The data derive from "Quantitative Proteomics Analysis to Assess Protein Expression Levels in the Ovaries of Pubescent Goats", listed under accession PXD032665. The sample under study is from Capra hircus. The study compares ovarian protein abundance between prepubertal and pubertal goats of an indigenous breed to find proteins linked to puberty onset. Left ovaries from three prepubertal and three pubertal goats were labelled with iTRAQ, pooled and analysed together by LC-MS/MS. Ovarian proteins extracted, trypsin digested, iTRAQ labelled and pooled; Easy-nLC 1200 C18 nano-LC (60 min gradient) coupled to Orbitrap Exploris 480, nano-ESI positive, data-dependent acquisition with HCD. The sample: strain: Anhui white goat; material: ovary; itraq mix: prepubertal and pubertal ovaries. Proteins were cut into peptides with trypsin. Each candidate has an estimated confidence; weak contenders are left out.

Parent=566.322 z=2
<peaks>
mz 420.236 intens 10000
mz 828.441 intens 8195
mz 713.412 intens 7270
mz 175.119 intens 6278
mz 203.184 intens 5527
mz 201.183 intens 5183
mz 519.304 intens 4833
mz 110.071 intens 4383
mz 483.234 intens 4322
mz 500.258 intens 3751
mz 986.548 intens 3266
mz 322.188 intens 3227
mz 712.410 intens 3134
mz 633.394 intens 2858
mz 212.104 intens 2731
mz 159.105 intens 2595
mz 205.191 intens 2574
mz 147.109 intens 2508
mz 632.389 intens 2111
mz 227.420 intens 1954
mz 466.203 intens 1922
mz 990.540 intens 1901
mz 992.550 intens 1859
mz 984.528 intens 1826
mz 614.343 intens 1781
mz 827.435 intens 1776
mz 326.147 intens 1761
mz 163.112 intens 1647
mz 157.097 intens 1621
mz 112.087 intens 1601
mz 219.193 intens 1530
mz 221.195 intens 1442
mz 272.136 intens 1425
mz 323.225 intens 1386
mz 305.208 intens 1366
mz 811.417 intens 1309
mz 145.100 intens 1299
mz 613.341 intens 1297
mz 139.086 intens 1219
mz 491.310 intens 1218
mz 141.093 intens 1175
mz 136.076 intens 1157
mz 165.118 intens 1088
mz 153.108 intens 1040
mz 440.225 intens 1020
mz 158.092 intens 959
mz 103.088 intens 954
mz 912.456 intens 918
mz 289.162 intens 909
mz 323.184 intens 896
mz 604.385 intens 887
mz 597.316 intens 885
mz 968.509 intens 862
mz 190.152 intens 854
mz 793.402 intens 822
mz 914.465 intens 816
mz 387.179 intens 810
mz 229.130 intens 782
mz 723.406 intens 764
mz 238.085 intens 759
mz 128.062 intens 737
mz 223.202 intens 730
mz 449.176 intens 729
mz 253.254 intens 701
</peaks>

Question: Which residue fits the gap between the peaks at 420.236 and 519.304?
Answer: For a gap of 99.068, the match is valine (V), with residue mass 99.068.

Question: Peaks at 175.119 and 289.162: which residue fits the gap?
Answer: The spacing of 114.043 matches asparagine (N), whose residue mass is 114.043.

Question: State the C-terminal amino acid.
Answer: It is arginine (R).

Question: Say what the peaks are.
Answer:
| m/z | ion |
|---|---|
| 175.119 | y(1) +R |
| 289.162 | y(2) +N |
| 500.258 | y(4) +PN |
| 613.341 | y(5) +L |
| 712.410 | y(6) +V |
| 420.236 | b(1) +[iTRAQ8plex]-D |
| 519.304 | b(2) +V |
| 632.389 | b(3) +L |
| 158.092 | y(1)-NH3 |
| 272.136 | y(2)-NH3 |
| 483.234 | y(4)-NH3 |
| 491.310 | a(2) |
| 326.147 | PNN internal |
| 112.087 | imm R-NH3 |

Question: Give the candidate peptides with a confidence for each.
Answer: [iTRAQ8plex]-DVLPNNR, 0.90

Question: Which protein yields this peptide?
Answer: Tripeptidyl-peptidase 2 (TPP2, A0A452ECQ2), residues 811 to 817 (other genes whose proteins hold it: 6).

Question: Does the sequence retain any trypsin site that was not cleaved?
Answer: The peptide contains none.